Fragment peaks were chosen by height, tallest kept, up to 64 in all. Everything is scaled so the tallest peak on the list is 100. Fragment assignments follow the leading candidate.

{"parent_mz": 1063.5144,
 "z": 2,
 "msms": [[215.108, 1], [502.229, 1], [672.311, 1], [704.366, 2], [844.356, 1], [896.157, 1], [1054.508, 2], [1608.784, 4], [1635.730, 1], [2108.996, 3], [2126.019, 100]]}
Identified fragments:
| m/z | ion |
|---|---|
| 704.366 | y_6 |
| 502.229 | b_5-H2O |
| 1054.508 | precursor-H2O^2 |
| 2126.019 | precursor |
Top candidate: FSGIDEHGHLTIDTELEGR
Confidence in the match: 0.60
Neutral mass: 2125.014 Da

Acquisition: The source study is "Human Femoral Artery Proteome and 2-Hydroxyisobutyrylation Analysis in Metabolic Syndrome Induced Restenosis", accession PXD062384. The material is from Homo sapiens. Tissue ground in liquid nitrogen, lysed in Triton X-100 buffer with protease inhibitors, acetone precipitated, trypsin digested, reduced and alkylated, desalted on Strata X SPE; Khib peptide enrichment for the modification analysis; timsTOF Pro LC-MS/MS. Protein cleavage by trypsin. Run on timsTOF Pro. Note that fragments of known charge are reported as if singly charged.